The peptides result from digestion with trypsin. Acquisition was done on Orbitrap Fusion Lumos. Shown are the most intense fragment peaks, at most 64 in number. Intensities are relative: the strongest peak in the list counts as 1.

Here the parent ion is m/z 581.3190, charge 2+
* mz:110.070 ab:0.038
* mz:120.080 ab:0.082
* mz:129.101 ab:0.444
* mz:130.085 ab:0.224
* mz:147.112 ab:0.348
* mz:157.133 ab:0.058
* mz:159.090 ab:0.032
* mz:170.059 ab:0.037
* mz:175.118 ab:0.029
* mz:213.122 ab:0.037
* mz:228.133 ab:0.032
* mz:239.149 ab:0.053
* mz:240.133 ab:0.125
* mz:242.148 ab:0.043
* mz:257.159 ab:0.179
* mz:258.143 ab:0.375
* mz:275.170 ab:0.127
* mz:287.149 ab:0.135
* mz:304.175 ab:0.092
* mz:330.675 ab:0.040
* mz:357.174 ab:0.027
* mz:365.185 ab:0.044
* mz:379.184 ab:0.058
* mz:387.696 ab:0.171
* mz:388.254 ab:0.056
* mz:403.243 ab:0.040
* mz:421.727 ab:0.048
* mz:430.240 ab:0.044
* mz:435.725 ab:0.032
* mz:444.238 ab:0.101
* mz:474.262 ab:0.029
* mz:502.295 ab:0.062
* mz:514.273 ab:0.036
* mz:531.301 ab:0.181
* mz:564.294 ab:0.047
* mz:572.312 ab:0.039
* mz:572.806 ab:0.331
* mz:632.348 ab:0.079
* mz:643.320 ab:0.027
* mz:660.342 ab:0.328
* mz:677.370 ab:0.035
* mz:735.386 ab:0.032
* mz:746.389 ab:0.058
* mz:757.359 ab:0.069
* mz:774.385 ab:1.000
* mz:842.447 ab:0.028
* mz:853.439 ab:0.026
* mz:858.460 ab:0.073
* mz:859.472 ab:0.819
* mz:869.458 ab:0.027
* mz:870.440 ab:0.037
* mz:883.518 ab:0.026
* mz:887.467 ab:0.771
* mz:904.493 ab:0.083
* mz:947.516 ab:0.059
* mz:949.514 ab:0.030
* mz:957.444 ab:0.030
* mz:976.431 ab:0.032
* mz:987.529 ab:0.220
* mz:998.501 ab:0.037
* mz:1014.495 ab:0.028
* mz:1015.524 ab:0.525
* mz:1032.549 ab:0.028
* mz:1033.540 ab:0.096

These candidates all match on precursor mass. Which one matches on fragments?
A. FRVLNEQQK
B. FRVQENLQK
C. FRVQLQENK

Answer: B

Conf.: 99%
Fragment annotation: y1 at 147.112; y2 at 275.170; y3 at 388.254; y4 at 502.295; y7 at 858.460; b2 at 304.175; b3 at 403.243; b4 at 531.301; b5 at 660.342; b5++ at 330.675; b6 at 774.385; b6++ at 387.696; b7 at 887.467; b7++ at 444.238; b8 at 1015.524; y1-H2O at 129.101; y1-NH3 at 130.085; y2-H2O at 257.159; y2-NH3 at 258.143; b2-NH3 at 287.149; b4-NH3 at 514.273; b5-NH3 at 643.320; b6-NH3 at 757.359; b6-NH3++ at 379.184; b7-H2O at 869.458; b7-NH3 at 870.440; b7-NH3++ at 435.725; b8-NH3 at 998.501; a5 at 632.348; a6 at 746.389; a7 at 859.472; a8 at 987.529; p-H2O++ at 572.312; p-NH3++ at 572.806; internal-VQ at 228.133; internal-LQ at 242.148; internal-VQE at 357.174; immonium F at 120.080